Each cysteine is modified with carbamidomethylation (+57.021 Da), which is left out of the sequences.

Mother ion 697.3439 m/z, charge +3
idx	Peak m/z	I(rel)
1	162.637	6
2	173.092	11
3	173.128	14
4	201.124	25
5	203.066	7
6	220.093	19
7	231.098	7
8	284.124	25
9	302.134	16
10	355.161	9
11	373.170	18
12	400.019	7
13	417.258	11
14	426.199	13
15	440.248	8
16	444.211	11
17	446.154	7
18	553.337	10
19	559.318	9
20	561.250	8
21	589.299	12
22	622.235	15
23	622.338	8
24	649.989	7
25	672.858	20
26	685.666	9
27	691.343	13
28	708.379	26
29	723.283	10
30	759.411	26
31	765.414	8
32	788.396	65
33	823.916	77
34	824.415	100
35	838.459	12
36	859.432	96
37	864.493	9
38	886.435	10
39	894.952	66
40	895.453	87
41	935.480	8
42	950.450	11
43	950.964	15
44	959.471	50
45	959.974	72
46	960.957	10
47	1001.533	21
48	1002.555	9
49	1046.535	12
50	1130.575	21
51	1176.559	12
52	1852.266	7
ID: ATEAAACATLEEIGLGDKNR
Confidence: almost certain, 99%
Mods: only the fixed ones; Chemical formula: C85H144N26O33S; Cleavages seen: 13 of 19; From protein: Transketolase (tkt3, A0A0D8FUT9)
What each peak is: 824.42 = y15^2+ isotope; 859.43 = y16^2+; 895.45 = y17^2+ isotope; 823.92 = y15^2+; 959.97 = y18^2+ isotope; 894.95 = y17^2+; 788.40 = y14^2+; 959.47 = y18^2+; 759.41 = y7; 708.38 = y13^2+; 284.12 = b3-H2O; 1130.58 = y10; 1001.53 = y9; 672.86 = y12^2+; 373.17 = b4; 302.13 = b3; 950.96 = y18-NH3^2+; 426.20 = b5-H2O; 691.34 = p-H2O^3+; 589.30 = y5; 173.09 = b2; 444.21 = b5; 417.26 = y3; 950.45 = y18-H2O^2+; 886.44 = y17-NH3^2+; 355.16 = b4-H2O; 622.34 = y11^2+; 231.10 = int(TE)

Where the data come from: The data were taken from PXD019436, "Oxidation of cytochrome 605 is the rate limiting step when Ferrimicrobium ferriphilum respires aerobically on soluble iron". Derived from Ferrimicrobium acidiphilum DSM 19497. Recorded for this sample: strain: DSM 19497; material: cells. Proteolytic enzyme: trypsin. MS2 spectra: HCD, acquired on Orbitrap Fusion.